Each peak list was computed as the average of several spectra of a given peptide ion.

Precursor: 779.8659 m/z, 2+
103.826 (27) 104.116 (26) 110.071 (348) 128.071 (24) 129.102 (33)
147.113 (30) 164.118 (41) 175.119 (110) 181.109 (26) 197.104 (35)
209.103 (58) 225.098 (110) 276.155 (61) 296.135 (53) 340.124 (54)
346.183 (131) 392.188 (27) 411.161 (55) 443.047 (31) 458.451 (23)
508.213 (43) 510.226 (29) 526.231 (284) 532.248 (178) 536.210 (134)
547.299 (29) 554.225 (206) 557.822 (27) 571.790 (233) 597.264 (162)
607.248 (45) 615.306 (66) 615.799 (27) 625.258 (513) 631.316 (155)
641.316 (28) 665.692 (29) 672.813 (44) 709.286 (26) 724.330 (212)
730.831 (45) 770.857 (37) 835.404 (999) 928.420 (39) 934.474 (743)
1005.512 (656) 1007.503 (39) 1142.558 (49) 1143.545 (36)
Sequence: VDDSHAVGFVGENGR [firm, 99%]
Molecular formula: C65H99N21O24
Calculated monoisotopic mass: 1557.7172 Da
Matched intensity: 89%
Bond coverage: 10 of 14
Source protein: 2-amino-3-ketobutyrate coenzyme A ligase (kbl, P0AB77)
Organism: Escherichia coli
Order not fixed by the main ion series: V1-D2, G8-F9, G11-E12, N13-G14
Matched peaks: 110.071 imm. H; 175.119 y_1; 181.109 int HA-CO; 197.104 int SH-CO; 209.103 int HA; 225.098 int SH; 296.135 int SHA; 340.124 int DSH; 346.183 y_3; 411.161 int DSHA; 526.231 a_5; 532.248 y_5; 536.210 b_5-H2O; 554.225 b_5; 571.790 y_11(2+); 597.264 a_6; 607.248 b_6-H2O; 615.306 y_12(2+); 615.799 y_12(2+)+i; 625.258 b_6; 631.316 y_6; 672.813 y_13(2+); 724.330 b_7; 770.857 p-H2O(2+); 835.404 y_8; 928.420 b_9; 934.474 y_9; 1005.512 y_10

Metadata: Origin (species): Escherichia coli. Precursor fragmentation: HCD.